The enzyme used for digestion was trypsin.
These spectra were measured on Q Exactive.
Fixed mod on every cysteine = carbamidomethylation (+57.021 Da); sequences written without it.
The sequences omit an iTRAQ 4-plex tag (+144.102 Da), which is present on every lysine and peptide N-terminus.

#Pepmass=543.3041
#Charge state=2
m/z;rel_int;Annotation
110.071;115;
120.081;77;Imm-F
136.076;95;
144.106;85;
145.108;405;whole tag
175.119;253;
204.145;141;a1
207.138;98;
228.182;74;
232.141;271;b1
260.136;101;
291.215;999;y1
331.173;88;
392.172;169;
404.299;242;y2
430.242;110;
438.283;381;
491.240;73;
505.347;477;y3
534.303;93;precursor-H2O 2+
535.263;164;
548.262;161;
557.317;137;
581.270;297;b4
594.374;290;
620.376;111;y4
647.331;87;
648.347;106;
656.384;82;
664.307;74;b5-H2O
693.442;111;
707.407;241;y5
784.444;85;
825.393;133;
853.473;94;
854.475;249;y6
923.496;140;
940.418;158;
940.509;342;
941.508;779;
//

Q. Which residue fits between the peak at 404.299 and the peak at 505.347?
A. The gap comes to 101.048. The residue that fits is threonine (T), residue mass 101.048.

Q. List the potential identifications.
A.
  SFSDTLK: good, 90%

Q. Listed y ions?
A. y1, y2, y3, y4, y5 and y6.

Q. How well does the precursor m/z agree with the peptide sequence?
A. Computed m/z 543.3077, giving -6.6 ppm error.

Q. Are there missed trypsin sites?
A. None were missed.